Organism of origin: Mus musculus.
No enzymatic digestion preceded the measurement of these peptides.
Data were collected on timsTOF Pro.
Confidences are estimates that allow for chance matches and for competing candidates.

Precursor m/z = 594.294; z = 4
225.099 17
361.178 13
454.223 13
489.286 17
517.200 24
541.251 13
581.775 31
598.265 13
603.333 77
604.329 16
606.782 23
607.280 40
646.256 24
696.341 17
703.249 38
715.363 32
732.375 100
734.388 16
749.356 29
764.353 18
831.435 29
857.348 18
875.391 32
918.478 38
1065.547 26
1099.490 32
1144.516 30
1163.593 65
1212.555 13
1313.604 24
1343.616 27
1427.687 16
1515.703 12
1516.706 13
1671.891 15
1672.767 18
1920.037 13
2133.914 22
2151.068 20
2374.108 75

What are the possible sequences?
SHYEEGPGKNLPFSVENKWR - firm, 99%

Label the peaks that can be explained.
b2 (225.10); y3 (489.29); b4 (517.20); b11-NH3^2+ (598.27); y4 (603.33); b11^2+ (606.78); b5 (646.26); y5-NH3 (715.36); y5 (732.38); y6 (831.44); b8 (857.35); y7 (918.48); y8 (1065.55); b10 (1099.49); b11 (1212.56); y14 (1671.89)

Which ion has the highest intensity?
The peak at m/z 732.375 is the ion y5, which here means the last 5 residues (ENKWR), charge 1+.

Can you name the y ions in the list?
y3, y4, y5, y6, y7, y8 and y14.

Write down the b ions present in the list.
b2, b4, b5, b8, b10 and b11.

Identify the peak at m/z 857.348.
m/z 857.348, ion b8, the first 8 residues (SHYEEGPG), charge 1+.